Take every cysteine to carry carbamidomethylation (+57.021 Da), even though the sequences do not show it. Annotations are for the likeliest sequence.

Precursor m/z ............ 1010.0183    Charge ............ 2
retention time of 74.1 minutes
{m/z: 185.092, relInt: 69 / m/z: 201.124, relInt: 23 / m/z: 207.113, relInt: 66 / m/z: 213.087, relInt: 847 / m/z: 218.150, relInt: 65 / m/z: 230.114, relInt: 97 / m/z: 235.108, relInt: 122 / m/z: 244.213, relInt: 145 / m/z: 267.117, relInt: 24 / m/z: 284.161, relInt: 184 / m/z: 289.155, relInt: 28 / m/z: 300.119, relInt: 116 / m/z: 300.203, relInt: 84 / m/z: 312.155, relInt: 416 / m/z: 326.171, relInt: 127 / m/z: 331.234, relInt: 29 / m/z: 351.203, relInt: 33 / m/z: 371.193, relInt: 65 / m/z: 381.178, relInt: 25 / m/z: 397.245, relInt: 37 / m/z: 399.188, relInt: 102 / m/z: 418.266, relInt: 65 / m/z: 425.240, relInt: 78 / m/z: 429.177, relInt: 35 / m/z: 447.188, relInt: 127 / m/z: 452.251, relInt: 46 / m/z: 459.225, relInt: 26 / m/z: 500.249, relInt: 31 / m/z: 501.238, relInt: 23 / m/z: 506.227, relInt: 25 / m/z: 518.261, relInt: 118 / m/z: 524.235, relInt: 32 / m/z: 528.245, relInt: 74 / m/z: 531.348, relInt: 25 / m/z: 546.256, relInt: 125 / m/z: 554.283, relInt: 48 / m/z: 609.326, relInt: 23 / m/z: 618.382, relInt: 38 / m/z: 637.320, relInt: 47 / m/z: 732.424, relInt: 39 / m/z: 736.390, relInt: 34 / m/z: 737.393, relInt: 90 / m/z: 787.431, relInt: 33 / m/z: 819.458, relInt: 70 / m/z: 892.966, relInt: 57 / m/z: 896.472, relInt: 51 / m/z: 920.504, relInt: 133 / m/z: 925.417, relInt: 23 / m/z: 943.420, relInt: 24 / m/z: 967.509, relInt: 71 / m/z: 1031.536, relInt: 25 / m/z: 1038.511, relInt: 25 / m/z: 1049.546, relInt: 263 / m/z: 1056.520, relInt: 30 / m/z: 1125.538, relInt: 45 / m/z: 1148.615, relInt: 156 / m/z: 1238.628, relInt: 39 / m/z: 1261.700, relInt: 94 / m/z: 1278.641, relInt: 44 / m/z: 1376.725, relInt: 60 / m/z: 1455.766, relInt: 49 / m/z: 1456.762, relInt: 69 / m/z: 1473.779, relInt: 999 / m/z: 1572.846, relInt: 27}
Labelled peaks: 218.150 [y2+], 331.234 [y3+], 418.266 [y4+], 531.348 [y5+], 618.382 [y6+], 732.424 [y7+], 819.458 [y8+], 920.504 [y9+], 1049.546 [y10+], 1148.615 [y11+], 1261.700 [y12+], 1376.725 [y13+], 1473.779 [y14+], 737.393 [y14++], 1572.846 [y15+], 892.966 [y17++], 235.108 [b2+], 447.188 [b4+], 546.256 [b5+], 201.124 [y2-NH3+], 1031.536 [y10-H2O+], 1455.766 [y14-H2O+], 1456.762 [y14-NH3+], 429.177 [b4-H2O+], 528.245 [b5-H2O+], 207.113 [a2+], 518.261 [a5+], 185.092 [SP internal], 213.087 [PD internal], 300.119 [SPD internal], 312.155 [PDV internal], 326.171 [PDL internal], 399.188 [SPDV internal], 425.240 [VPDL internal], 524.235 [PDVPD internal], 554.283 [PDLVE internal], 637.320 [PDVPDL internal]
Suggested sequence: FSPDVPDLVETSNSLSIAK, probability 99%
Modified residues: none | Elemental formula: C89H143N21O32 | Precursor mass error: +0.6 ppm | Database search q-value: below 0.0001 | Protein match: Aminoacyl-histidine dipeptidase, putative (EHI_127280, C4LX00) | Position in protein: 353-371 | Species: Entamoeba histolytica

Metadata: The sample was sourced from Entamoeba histolytica HM-1:IMSS. Conditions of this sample: strain: HM-1:IMSS; material: trophozoites; genotype: empty vector (pEhEx-HA mock); treatment: DSP crosslinking; medium: BIS medium; extract: anti-HA co-immunoprecipitation eluate. Digested with trypsin. The mass spectrometer used for acquisition was Orbitrap Fusion Lumos.